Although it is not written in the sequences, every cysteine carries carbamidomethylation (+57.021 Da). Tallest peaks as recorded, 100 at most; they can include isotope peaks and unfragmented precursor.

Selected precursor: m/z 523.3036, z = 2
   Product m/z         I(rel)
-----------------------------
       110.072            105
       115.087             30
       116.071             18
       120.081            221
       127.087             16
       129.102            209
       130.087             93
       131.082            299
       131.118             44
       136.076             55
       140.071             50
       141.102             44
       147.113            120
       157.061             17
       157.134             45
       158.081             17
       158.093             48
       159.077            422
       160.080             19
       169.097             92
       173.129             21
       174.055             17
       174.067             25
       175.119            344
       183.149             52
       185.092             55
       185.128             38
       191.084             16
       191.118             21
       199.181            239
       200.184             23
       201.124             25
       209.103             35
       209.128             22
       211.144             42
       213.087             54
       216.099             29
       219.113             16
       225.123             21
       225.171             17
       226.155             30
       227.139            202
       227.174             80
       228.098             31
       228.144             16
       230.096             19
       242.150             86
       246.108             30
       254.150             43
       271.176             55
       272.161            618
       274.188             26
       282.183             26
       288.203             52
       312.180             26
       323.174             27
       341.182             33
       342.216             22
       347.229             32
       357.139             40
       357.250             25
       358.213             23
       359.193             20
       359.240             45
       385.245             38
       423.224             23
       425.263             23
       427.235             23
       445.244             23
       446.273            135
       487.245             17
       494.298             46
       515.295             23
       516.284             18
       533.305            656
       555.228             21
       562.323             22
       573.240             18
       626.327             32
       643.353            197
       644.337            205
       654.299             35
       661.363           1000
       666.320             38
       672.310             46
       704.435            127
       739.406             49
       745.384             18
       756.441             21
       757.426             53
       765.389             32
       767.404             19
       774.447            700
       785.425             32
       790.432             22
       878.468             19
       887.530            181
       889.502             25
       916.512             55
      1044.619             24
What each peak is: 175.12 y1+ +R, 288.20 y2+ +L, 359.24 y3+ +A, 446.27 y4+ +S, 533.31 y5+ +S, 661.36 y6+ +Q, 774.45 y7+ +L, 887.53 y8+ +L, 159.08 b2+ +SA, 272.16 b3+ +L, 385.25 b4+ +L, 158.09 y1-NH3+, 271.18 y2-NH3+, 342.22 y3-NH3+, 515.30 y5-H2O+, 643.35 y6-H2O+, 644.34 y6-NH3+, 756.44 y7-H2O+, 757.43 y7-NH3+, 254.15 b3-H2O+, 131.08 a2+, 357.25 a4+, 157.13 int AL-CO, 185.13 int AL, 199.18 int LL-CO, 216.10 int QS, 227.17 int LL, 228.10 int SSA-H2O, 242.15 int LQ, 246.11 int SSA, 359.19 int SSAL, 160.08 b2+ M+1, 200.18 int LL-CO M+1
Sequence: SALLQSSALR
Estimated confidence: 0.99
Chemical formula: C44H80N14O15; Share of listed intensity explained: 67%; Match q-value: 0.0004; Observed mass: 1044.593 Da

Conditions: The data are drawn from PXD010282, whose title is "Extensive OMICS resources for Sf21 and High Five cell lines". Species listed for the study: Spodoptera frugiperda and Trichoplusia ni. Sample details: strain: Sf21; material: cells; extract: tryptic peptides, high pH reversed-phase prefractionated; method: MaxQuant Andromeda peak list, HCD FTMS. Digestion: trypsin. Charge deconvolution was applied to those fragments whose charge was readable.